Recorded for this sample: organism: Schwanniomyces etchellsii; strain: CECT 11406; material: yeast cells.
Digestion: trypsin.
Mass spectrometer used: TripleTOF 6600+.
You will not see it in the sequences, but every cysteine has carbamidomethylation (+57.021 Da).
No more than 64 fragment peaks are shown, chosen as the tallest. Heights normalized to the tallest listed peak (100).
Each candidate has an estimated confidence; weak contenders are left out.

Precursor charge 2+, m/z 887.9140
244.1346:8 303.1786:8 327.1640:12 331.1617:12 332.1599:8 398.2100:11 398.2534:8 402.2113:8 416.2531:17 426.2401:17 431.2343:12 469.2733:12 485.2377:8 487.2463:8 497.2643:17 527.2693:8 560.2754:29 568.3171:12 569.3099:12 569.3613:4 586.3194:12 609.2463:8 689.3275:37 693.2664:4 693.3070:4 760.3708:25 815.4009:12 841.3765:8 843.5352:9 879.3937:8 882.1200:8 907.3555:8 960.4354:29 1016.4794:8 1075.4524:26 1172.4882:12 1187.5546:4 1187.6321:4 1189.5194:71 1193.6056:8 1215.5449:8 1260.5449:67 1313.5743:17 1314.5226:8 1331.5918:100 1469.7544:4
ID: SGVSIAANDAEAEEQQR
Confidence: 99%
Other possibilities: nothing close
Theoretical neutral mass: 1773.8129 Da | Mass error: +0.3 ppm | Backbone bonds with an ion: 11 of 16 | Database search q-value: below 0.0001 | Observed mass: 1773.813 Da
Fragment ions:
244.1346 8 ?
303.1786 8 y2
327.1640 12 ?
331.1617 12 b4
332.1599 8 ?
398.2100 11 ?
398.2534 8 ?
402.2113 8 ?
416.2531 17 ?
426.2401 17 b5-H2O
431.2343 12 y3
469.2733 12 ?
485.2377 8 ?
487.2463 8 ?
497.2643 17 b6-H2O
527.2693 8 ?
560.2754 29 y4
568.3171 12 b7-H2O
569.3099 12 ?
569.3613 4 ?
586.3194 12 b7
609.2463 8 ?
689.3275 37 y5
693.2664 4 ?
693.3070 4 ?
760.3708 25 y6
815.4009 12 b9
841.3765 8 ?
843.5352 9 ?
879.3937 8 precursor-NH3^2+
882.1200 8 ?
907.3555 8 ?
960.4354 29 y8
1016.4794 8 ?
1075.4524 26 y9
1172.4882 12 y10-NH3
1187.5546 4 a13
1187.6321 4 ?
1189.5194 71 y10
1193.6056 8 ?
1215.5449 8 b13
1260.5449 67 y11
1313.5743 17 y12-H2O
1314.5226 8 ?
1331.5918 100 y12
1469.7544 4 ?